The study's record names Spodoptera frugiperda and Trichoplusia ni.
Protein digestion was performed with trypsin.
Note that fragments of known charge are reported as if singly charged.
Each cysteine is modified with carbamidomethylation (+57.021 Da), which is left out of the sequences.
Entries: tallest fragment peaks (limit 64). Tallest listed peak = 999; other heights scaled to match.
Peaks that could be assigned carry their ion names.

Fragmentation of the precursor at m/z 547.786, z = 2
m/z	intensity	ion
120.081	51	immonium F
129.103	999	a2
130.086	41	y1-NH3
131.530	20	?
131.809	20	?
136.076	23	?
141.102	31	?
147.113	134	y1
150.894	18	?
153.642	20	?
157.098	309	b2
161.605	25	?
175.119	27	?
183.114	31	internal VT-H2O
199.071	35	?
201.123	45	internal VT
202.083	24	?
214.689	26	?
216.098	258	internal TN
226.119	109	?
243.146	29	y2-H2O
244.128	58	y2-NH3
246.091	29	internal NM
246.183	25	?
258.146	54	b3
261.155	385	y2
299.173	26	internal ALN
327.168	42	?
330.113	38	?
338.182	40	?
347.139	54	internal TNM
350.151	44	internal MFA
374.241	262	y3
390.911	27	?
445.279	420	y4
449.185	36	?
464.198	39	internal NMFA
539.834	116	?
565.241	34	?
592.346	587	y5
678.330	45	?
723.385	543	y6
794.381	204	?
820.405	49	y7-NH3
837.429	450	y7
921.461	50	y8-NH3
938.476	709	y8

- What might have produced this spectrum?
  GVTNMFALNK
Probability: 0.99

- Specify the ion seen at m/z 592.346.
  Peak at m/z 592.346, assigned y5: the last 5 residues (FALNK), charge 1+.

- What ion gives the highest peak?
  The identity of the m/z 129.103 peak is a2: the first 2 residues (GV), charge 1+, minus CO.

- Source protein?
  Venom dipeptidyl peptidase 4 (LOC113507516, A0A7E5X0F6, Trichoplusia ni), residues 649 to 658.